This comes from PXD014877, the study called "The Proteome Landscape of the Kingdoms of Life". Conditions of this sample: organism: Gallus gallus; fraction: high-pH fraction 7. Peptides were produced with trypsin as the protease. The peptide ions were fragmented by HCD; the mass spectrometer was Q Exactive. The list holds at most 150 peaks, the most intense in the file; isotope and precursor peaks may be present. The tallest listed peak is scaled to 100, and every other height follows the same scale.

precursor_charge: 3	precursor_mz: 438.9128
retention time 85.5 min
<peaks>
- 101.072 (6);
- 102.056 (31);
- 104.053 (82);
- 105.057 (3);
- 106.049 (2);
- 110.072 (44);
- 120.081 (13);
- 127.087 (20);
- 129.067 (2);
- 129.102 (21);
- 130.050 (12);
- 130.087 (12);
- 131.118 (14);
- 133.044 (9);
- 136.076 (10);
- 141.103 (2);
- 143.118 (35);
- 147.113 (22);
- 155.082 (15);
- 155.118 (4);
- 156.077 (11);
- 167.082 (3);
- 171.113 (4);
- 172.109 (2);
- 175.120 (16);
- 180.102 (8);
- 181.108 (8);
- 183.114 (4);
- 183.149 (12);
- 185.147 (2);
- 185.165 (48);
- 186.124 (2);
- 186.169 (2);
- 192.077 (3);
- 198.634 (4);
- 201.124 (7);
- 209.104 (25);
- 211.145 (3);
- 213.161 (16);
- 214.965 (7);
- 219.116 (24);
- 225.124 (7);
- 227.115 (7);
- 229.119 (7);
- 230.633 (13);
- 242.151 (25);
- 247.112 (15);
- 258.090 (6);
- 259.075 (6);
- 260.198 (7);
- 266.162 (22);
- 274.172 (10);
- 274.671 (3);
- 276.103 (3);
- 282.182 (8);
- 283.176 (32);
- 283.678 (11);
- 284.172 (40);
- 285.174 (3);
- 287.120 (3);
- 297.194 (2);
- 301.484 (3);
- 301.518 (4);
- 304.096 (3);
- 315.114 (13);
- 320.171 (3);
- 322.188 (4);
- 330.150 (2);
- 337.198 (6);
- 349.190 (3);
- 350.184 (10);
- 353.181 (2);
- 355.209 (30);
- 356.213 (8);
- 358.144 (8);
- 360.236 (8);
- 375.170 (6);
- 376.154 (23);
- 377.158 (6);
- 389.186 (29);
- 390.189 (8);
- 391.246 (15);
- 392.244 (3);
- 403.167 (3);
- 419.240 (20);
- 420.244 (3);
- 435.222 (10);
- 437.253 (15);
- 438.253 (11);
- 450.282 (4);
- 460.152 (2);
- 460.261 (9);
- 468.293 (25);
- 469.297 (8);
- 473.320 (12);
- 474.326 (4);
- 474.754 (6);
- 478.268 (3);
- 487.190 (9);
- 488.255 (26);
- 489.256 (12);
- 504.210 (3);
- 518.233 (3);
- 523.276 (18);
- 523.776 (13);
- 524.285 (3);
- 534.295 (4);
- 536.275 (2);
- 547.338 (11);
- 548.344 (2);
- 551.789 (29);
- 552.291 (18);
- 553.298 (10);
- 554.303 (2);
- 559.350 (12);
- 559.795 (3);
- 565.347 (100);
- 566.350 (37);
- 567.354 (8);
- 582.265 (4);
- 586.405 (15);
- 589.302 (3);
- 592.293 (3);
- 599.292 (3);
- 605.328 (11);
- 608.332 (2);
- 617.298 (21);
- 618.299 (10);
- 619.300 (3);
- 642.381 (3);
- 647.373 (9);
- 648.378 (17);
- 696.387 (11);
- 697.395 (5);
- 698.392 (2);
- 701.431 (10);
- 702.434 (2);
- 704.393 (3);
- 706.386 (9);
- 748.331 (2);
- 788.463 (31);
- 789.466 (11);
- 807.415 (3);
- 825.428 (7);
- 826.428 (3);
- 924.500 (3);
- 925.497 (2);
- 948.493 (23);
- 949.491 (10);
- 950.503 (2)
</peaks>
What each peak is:
- 175.120: y1 +R
- 360.236: y2 +K[Carbamidomethyl]
- 473.320: y3 +L
- 586.405: y4 +I
- 701.431: y5 +D
- 788.463: y6 +S
- 948.493: y7 +C[Carbamidomethyl]
- 474.754: y7 2+
- 523.276: y8 2+ +P
- 349.190: y8 3+
- 551.789: y9 2+ +G
- 608.332: y10 2+ +L
- 213.161: b2 +VL
- 172.109: y2-NH3 2+
- 185.165: a2
- 133.044: imm(C(cam))
- 186.169: a2 13C
- 474.326: y3 13C
- 523.776: y8 2+ 13C
- 552.291: y9 2+ 13C
- 702.434: y5 13C
- 789.466: y6 13C
- 949.491: y7 13C
Possible identities:
1) VLGPC[Carbamidomethyl]SDILK[Carbamidomethyl]R [highly likely]
Modifications: carbamidomethylation on C5 and carbamidomethylation on K10 | Theoretical neutral mass: 1313.7126 Da | Bond coverage: 10 of 10 | Residues whose order the peaks leave open: none